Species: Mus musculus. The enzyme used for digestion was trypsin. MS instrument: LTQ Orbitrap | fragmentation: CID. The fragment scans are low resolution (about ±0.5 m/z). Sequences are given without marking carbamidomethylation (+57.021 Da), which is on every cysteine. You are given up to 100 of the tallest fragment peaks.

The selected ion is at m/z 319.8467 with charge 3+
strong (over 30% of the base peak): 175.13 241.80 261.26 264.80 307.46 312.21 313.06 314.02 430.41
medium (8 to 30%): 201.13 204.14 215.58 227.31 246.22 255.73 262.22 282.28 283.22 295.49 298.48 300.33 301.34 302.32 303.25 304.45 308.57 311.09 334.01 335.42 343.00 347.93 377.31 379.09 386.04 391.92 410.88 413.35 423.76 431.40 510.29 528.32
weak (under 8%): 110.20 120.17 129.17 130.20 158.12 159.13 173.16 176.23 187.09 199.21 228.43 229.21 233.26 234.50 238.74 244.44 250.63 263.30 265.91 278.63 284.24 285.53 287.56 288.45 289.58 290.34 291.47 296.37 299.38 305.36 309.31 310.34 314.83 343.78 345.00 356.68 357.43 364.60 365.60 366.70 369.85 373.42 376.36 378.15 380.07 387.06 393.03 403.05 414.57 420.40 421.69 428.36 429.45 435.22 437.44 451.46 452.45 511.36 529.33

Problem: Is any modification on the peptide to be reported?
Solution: The answer is no.

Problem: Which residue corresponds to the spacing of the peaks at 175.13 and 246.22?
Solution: Difference 71.09, in line with alanine (A) (residue mass 71.04).

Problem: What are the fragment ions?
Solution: 175.13: y1 +R; 246.22: y2 +A; 430.41: y4 +LA; 410.88: y7 2+ +KFD; 528.32: b4; 264.80: b4 2+; 510.29: b4-H2O; 312.21: b5-H2O 2+; 413.35: b3 or y4-NH3; 314.02: prec-H2O 3+; 120.17: immonium F; 431.40: y4 isotope; 511.36: b4-H2O isotope; 529.33: b4 isotope

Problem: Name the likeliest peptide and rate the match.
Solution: HKFDLAAR
Estimated confidence: 0.99

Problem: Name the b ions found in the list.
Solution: b4.

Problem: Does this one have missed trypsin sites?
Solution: Number missed: 1, directly after K2.

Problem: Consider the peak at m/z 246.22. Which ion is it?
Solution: m/z 246.22 is labelled y2, which refers to the last 2 residues (AR), charge 1+.